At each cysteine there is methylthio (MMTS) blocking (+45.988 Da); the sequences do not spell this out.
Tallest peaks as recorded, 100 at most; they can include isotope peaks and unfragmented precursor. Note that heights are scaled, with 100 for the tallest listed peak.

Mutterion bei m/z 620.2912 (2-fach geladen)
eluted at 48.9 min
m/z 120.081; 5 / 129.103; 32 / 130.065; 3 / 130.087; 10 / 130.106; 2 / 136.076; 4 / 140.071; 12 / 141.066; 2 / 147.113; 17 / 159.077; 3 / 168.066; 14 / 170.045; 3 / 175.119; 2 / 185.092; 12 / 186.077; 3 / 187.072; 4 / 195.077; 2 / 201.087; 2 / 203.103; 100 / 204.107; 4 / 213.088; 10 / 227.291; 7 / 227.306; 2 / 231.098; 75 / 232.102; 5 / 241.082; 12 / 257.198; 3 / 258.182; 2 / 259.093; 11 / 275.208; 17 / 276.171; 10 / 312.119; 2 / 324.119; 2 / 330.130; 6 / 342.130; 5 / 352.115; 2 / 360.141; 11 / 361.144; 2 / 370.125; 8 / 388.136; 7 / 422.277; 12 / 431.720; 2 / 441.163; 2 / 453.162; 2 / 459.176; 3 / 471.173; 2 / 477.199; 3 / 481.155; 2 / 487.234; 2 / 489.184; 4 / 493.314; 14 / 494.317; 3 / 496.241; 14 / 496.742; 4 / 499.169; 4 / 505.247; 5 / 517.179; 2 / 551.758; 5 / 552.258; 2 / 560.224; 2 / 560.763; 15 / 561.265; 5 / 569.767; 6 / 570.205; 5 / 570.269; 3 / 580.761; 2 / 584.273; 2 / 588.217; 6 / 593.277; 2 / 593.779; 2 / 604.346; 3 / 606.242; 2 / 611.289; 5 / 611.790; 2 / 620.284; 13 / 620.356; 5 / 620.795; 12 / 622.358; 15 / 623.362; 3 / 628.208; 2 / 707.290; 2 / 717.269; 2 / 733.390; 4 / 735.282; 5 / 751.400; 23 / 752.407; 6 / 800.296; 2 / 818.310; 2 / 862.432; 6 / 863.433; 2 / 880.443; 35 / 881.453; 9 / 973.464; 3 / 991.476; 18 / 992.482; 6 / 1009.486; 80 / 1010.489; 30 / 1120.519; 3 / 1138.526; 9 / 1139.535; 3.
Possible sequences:
1. TEEEEEAFKK, very strong, 99%
Molecular formula: C53H82N12O22; Error: +1.0 ppm; Bonds covered: 9 of 9; Precursor neutral mass: 1238.568 Da; Stretches of unproven order: none
Fragment ions:
147.113	y1+
275.208	y2+
422.277	y3+
493.314	y4+
622.358	y5+
751.400	y6+
880.443	y7+
1009.486	y8+
505.247	y8++
1138.526	y9+
569.767	y9++
231.098	b2+
360.141	b3+
489.184	b4+
818.310	b7+
129.103	y1-H2O+
130.087	y1-NH3+
257.198	y2-H2O+
258.182	y2-NH3+
604.346	y5-H2O+
733.390	y6-H2O+
862.432	y7-H2O+
431.720	y7-H2O++
991.476	y8-H2O+
496.241	y8-H2O++
1120.519	y9-H2O+
560.763	y9-H2O++
213.088	b2-H2O+
342.130	b3-H2O+
471.173	b4-H2O+
800.296	b7-H2O+
203.103	a2+
611.289	parent-H2O++
201.087	EA internal
241.082	EE-H2O internal
259.093	EE internal
276.171	FK internal
312.119	EEA-H2O internal
330.130	EEA internal
370.125	EEE-H2O internal
388.136	EEE internal
459.176	EEEA internal
477.199	EEAF internal
517.179	EEEE internal
120.081	immonium F
130.106	y1-H2O+ M+1
204.107	a2+ M+1
232.102	b2+ M+1
361.144	b3+ M+1
494.317	y4+ M+1
496.742	y8-H2O++ M+1
561.265	y9-H2O++ M+1
570.269	y9++ M+1
611.790	parent-H2O++ M+1
623.362	y5+ M+1
752.407	y6+ M+1
863.433	y7-H2O+ M+1
881.453	y7+ M+1
992.482	y8-H2O+ M+1
1010.489	y8+ M+1
1139.535	y9+ M+1

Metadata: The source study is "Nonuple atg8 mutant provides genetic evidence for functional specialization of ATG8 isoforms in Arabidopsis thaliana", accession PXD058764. The sample was taken from Arabidopsis thaliana. The sample: strain: Col-0; material: seedlings, 7-day-old; extract: streptavidin pull-down of biotinylated proteins, on-bead trypsin digest. The protease used was trypsin. Instrument: Orbitrap Exploris 480, HCD.